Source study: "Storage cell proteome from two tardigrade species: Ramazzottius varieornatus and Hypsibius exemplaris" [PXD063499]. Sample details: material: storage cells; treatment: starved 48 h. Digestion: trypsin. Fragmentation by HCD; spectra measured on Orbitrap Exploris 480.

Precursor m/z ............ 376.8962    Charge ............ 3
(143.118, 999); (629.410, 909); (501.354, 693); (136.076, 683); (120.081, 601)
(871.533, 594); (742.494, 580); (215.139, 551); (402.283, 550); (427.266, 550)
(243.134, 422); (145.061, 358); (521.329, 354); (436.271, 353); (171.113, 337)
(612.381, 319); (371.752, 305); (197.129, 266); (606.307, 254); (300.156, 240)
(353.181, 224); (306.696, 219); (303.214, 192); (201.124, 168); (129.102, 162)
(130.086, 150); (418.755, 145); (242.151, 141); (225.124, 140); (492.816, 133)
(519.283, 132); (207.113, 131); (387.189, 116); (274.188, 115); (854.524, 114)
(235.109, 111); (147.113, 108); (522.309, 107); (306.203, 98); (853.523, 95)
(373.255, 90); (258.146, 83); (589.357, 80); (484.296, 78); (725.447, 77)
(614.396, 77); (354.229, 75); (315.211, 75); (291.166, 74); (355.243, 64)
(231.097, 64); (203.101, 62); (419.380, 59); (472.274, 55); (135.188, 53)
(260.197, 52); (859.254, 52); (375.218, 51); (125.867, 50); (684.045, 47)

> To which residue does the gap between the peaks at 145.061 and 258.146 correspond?
The gap amounts to 113.085; the matching residue is leucine or isoleucine (L/I) at residue mass 113.084.

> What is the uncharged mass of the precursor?
1127.667 Da, where the mass equals 3 times (m/z − 1.00728).

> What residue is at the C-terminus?
Lysine (K)

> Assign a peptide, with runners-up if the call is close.
* SGIELQVVRK (prob. 99%)

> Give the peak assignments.
| m/z | ion |
|---|---|
| 147.113 | y1 |
| 303.214 | y2 |
| 402.283 | y3 |
| 501.354 | y4 |
| 629.410 | y5 |
| 315.211 | y5^2+ |
| 742.494 | y6 |
| 371.752 | y6^2+ |
| 871.533 | y7 |
| 436.271 | y7^2+ |
| 492.816 | y8^2+ |
| 521.329 | y9^2+ |
| 145.061 | b2 |
| 258.146 | b3 |
| 387.189 | b4 |
| 129.102 | y1-H2O |
| 130.086 | y1-NH3 |
| 612.381 | y5-NH3 |
| 306.696 | y5-NH3^2+ |
| 853.523 | y7-H2O |
| 854.524 | y7-NH3 |
| 427.266 | y7-H2O^2+ |
| 484.296 | y8-NH3^2+ |
| 143.118 | internal GI-CO |
| 171.113 | internal GI |
| 215.139 | internal IE-CO |
| 225.124 | internal IE-H2O |
| 242.151 | internal LQ |
| 243.134 | internal IE |
| 300.156 | internal GIE |
| 355.243 | internal VVR |

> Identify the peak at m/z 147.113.
It is y1 at m/z 147.113: the last residue (K), charge 1+.

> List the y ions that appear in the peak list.
y1, y2, y3, y4, y5, y6, y7, y8 and y9.